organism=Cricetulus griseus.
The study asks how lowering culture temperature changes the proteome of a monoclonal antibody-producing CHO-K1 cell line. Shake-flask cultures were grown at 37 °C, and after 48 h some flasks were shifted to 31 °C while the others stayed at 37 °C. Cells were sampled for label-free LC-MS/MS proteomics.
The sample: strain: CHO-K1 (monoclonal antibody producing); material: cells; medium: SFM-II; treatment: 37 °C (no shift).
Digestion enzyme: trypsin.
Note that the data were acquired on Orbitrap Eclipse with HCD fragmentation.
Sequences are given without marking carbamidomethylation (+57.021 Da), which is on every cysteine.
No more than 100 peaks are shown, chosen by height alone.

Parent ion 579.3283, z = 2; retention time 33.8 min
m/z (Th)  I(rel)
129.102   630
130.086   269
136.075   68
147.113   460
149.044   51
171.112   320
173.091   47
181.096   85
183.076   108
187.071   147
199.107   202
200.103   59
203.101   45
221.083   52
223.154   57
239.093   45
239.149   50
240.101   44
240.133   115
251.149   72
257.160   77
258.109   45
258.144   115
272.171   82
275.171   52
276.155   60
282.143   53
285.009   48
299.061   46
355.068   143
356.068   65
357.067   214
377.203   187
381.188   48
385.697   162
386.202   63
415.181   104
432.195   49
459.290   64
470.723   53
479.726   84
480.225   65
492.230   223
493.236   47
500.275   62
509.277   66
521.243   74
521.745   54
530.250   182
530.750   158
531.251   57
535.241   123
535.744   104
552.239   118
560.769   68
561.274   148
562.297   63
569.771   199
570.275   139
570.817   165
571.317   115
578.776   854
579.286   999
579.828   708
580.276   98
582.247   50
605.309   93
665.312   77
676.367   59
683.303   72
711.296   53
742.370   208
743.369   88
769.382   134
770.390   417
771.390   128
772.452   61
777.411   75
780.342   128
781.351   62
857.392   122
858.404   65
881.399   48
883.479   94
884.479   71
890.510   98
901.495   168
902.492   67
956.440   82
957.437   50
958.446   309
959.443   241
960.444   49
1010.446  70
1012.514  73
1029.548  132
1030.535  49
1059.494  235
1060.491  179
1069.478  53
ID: KQEALEALQK, 99%
Modified residues: none; Mass error: -2.7 ppm; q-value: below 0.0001; Residues whose order the peaks leave open: A4-E6
Marked peaks: y1-H2O at 129.102; y1-NH3 at 130.086; y1 at 147.113; b2-H2O at 239.149; b2-NH3 at 240.133; b2 at 257.160; y2-NH3 at 258.144; y2 at 275.171; b7++ at 385.697; b7++ isotope at 386.202; y4 at 459.290; precursor-NH3++ at 570.817; precursor-NH3++ isotope at 571.317; b7 at 770.390; b7 isotope at 771.390; y7 at 772.452; b8 at 883.479; b8 isotope at 884.479; y8 at 901.495; y8 isotope at 902.492; y9-NH3 at 1012.514; y9 at 1029.548